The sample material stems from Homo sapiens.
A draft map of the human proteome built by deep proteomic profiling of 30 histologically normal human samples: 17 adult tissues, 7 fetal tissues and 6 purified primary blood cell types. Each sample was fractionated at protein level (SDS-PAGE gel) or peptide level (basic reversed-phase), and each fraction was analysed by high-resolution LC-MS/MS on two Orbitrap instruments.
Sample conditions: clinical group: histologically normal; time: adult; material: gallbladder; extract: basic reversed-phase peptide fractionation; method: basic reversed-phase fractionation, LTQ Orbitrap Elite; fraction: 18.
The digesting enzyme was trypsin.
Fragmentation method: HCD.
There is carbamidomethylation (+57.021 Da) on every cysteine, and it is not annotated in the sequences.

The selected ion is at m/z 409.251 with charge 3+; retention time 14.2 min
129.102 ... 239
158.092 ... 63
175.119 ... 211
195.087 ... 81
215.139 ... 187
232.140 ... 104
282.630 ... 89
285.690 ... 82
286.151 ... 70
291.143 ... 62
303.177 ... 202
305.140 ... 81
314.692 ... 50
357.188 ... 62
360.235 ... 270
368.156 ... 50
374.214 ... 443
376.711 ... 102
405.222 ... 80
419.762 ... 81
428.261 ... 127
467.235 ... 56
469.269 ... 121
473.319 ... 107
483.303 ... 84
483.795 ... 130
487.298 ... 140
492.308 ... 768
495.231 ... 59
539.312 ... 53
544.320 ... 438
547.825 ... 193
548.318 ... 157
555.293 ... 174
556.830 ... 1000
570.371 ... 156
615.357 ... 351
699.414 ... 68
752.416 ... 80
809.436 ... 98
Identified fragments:
175.119: y1 +R
232.140: y2 +G
360.235: y3 +K
473.319: y4 +L
570.371: y5 +P
285.690: y5 2+
699.414: y6 +E
428.261: y7 2+ +R
492.308: y8 2+ +K
556.830: y9 2+ +E
158.092: y1-NH3
483.303: y8-H2O 2+
483.795: y8-NH3 2+
547.825: y9-H2O 2+
548.318: y9-NH3 2+
215.139: a2
286.151: RE internal
Candidates, best first:
- LEKREPLKGR (confidence 99%)
Elemental formula: C53H96N18O15; Cleavages seen: 9 of 9; Protein match: Lamina-associated polypeptide 2, isoforms beta/gamma (TMPO, P42167); Protein's organism: Homo sapiens; Precursor neutral mass: 1224.731 Da
Likely also present: NGDKGHAGLAGAR [z=3] - y3 303.177, y4 374.214, y5 487.298, y6 544.320, y7 615.357, y8 752.416, y9 809.436